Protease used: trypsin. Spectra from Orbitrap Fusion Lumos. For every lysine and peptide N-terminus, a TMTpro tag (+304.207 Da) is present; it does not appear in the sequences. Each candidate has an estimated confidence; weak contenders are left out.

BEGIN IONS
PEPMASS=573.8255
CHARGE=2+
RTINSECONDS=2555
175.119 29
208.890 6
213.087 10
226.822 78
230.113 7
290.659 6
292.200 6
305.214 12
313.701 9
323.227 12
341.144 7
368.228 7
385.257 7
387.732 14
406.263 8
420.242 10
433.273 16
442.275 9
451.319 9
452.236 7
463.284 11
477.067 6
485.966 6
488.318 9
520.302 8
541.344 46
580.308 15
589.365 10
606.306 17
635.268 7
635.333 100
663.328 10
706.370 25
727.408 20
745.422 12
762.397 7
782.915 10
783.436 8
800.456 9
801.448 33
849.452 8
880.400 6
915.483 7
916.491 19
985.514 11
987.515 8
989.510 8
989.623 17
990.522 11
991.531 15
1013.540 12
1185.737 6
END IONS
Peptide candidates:
1. DAN[Deamidated]GVPLR | 98%
Modified residues: deamidation on N3
Formula: C43[13C]7H84N12[15N]2O16
Monoisotopic mass: 1145.6365 Da
Error: -0.1 ppm
Share of listed intensity explained: 36%
Bond coverage: 5 of 7
Precursor neutral mass: 1145.636 Da
Residues whose order the peaks leave open: A2-N3, P6-L7
Peak identities: [(175.119, "y1+"), (305.214, "whole tag"), (368.228, "y3-NH3+"), (385.257, "y3+"), (420.242, "b1+"), (463.284, "a2+"), (541.344, "y5+"), (606.306, "b3+"), (635.333, "a4+"), (663.328, "b4+"), (727.408, "y7+"), (762.397, "b5+")]